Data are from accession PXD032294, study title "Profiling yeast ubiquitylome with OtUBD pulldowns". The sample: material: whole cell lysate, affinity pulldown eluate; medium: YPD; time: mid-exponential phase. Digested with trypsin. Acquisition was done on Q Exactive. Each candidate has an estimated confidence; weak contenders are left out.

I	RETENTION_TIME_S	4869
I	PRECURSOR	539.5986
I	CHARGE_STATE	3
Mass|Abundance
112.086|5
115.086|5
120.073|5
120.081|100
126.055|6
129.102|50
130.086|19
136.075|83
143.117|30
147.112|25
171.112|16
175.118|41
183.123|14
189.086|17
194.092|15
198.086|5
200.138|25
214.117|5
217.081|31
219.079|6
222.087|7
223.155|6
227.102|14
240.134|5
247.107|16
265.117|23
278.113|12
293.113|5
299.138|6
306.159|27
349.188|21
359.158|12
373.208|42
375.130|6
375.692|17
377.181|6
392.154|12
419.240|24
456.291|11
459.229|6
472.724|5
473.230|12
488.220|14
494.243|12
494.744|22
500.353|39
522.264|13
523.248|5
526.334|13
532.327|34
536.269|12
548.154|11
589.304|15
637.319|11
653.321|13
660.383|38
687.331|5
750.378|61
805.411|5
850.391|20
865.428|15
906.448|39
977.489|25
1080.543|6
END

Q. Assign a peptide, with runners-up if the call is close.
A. EYFPSKDITYPEK
Estimated probability: 99%
Other candidates: -

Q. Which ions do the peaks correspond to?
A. 120.081 = F immonium | 129.102 = y_1-H2O+ | 130.086 = y_1-NH3+ | 136.075 = Y immonium | 147.112 = y_1+ | 265.117 = a_2+ | 293.113 = b_2+ | 373.208 = y_3+ | 536.269 = y_4+ | 589.304 = y_10++ | 637.319 = y_5+ | 865.428 = y_7+ | 1080.543 = y_9+

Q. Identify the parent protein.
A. Protein SOP4 (SOP4, P39543), residues 130 to 142.

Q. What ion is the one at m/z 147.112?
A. m/z: 147.112 | Ion: y_1+ | Description: the last residue (K), charge 1+

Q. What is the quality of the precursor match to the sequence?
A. Error -1.9 ppm vs. calculated m/z 539.5996.

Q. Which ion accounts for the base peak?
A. The ion at m/z 120.081 is F immonium, corresponding to the immonium ion of phenylalanine.